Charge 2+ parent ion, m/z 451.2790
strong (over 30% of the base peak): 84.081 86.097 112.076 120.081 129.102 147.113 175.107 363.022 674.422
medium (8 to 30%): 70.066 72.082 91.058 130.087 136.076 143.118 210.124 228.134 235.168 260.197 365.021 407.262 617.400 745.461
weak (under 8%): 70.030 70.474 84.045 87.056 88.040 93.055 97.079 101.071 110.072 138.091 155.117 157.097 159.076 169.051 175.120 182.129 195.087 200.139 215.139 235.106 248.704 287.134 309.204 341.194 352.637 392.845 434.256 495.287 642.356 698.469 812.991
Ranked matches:
  (+27.99)-KAGPIFLK, 85%
Modified residues: formylation on the N-terminus; Molecular formula: C44H72N10O10; Calculated mass: 900.5433 Da; Precursor error: +0.2 ppm; Intensity explained: 58%
Identified fragments:
86.097,immonium L/I
129.102,a1
84.081,immonium K-NH3
674.422,y6
147.113,y1
120.081,immonium F
210.124,b2-H2O
745.461,y7
130.087,y1-NH3
70.066,immonium P
228.134,b2
407.262,y3
260.197,y2
617.400,y5
157.097,b1
309.204,y5++
642.356,b6
200.139,a2
495.287,b5

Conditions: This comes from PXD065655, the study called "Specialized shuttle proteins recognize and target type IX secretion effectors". Taxon: Flavobacterium johnsoniae. The sample: strain: CJ1827 (streptomycin-resistant derivative of ATCC 17061); material: cell lysate; medium: Casitone Yeast Extract (CYE); extract: anti-GFP co-immunoprecipitation after DSSO cross-linking. Enzymatic digestion was performed using trypsin. Acquisition instrument: Q Exactive Plus. Multiply charged fragments may be listed at their singly charged m/z, since the data were charge-deconvoluted.